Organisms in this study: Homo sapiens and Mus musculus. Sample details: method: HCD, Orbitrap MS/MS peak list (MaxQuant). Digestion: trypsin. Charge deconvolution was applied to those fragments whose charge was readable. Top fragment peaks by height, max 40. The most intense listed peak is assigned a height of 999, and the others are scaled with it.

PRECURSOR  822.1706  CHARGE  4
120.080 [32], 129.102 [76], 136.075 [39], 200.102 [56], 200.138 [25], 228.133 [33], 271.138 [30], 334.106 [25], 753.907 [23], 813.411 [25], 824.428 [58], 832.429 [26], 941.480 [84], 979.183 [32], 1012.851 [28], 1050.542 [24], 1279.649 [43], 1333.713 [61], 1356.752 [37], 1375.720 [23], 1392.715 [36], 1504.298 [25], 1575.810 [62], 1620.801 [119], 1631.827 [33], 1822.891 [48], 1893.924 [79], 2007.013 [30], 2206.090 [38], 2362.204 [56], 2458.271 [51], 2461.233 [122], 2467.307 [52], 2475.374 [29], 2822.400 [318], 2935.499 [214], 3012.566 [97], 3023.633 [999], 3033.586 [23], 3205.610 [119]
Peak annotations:
m/z 1620.801: y14
m/z 1822.891: y16
m/z 1893.924: y17
m/z 2007.013: y18
m/z 1050.542: b10
m/z 1279.649: b12
m/z 129.102: y1-H2O
m/z 2822.400: y26-CH4SO
m/z 824.428: b16-H2O(2+)
m/z 120.080: F immonium
Suggested sequence: GTLKGHNGWVTQIATTPQFPDM[+15.9949]ILSASRDK
Conf.: about even, 60%
Measured neutral mass: 3284.653 Da